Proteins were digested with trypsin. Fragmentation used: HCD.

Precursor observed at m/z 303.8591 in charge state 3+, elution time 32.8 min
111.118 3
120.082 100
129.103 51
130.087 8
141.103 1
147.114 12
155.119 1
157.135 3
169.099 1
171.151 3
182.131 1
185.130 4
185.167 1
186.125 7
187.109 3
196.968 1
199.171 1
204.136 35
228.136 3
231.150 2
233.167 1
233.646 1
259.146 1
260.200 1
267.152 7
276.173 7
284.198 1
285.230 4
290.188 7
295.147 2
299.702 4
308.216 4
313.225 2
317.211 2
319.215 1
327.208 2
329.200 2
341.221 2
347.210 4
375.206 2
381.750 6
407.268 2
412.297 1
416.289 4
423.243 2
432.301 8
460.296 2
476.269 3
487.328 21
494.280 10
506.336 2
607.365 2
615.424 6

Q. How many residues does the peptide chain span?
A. It contains 8 residues.

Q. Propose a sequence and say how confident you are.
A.
* FFKAIVGK, 0.99

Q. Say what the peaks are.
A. 147.114: y(1) | 204.136: y(2) | 416.289: y(4) | 487.328: y(5) | 615.424: y(6) | 308.216: y(6)++ | 381.750: y(7)++ | 295.147: b(2) | 423.243: b(3) | 494.280: b(4) | 607.365: b(5) | 129.103: y(1)-H2O | 130.087: y(1)-NH3 | 186.125: y(2)-H2O | 187.109: y(2)-NH3 | 299.702: y(6)-NH3++ | 476.269: b(4)-H2O | 267.152: a(2) | 157.135: internal AI-CO | 185.130: internal AI | 276.173: internal FK | 284.198: internal AIV | 313.225: internal KAI | 341.221: internal AIVG | 347.210: internal FKA | 412.297: internal KAIV | 460.296: internal FKAI | 120.082: immonium F

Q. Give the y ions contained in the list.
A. y1, y2, y4, y5, y6 and y7.

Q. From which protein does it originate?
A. COMM domain-containing protein 8 (COMMD8, Q9NX08), residues 61 to 68.

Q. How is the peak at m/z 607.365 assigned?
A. m/z 607.365 represents b(5), namely the first 5 residues (FFKAI), charge 1+.

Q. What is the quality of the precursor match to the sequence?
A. +7.8 ppm, based on a calculated m/z of 303.8567.